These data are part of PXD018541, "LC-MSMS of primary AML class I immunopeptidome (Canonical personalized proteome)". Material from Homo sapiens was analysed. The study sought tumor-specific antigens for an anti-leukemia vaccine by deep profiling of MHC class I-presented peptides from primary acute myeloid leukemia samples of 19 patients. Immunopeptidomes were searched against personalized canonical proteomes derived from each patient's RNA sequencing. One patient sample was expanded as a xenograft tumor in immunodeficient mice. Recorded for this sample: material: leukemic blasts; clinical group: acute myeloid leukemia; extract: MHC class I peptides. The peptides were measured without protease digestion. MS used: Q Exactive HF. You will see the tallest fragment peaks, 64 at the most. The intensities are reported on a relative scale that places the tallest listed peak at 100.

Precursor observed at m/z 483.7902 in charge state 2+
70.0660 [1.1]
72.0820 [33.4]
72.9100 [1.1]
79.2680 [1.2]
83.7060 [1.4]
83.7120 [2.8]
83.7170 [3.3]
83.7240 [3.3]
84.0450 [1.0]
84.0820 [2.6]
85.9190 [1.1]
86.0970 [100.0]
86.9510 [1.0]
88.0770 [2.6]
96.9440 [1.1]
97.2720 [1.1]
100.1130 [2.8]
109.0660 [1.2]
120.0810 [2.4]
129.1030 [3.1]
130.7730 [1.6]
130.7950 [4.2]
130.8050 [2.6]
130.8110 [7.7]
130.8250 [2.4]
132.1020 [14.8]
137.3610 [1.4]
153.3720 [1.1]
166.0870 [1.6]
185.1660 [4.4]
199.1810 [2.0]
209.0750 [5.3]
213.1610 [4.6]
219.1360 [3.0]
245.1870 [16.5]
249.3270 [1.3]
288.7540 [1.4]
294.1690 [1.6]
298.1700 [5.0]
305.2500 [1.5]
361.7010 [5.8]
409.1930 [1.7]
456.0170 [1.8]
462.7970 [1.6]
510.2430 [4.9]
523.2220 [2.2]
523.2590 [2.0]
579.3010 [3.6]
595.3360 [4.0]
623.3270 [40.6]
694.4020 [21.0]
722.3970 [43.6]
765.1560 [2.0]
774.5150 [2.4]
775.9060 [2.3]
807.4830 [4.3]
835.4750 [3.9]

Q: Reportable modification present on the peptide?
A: No, nothing to report.

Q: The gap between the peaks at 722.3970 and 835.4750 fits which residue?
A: Gap: 113.0780 | Match: leucine or isoleucine (L/I) | Residue mass: 113.0841

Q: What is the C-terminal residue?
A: Leucine or isoleucine [L/I].

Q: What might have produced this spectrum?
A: HRDTIVLL (prob. 99%)

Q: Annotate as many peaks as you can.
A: {"72.0820": "immonium V", "86.0970": "immonium L/I", "132.1020": "y1", "185.1660": "IV-CO internal", "213.1610": "IV internal", "245.1870": "y2", "294.1690": "b2", "361.7010": "b6²⁺", "409.1930": "b3", "510.2430": "b4", "595.3360": "a5", "623.3270": "b5", "694.4020": "a6", "722.3970": "b6", "807.4830": "a7", "835.4750": "b7"}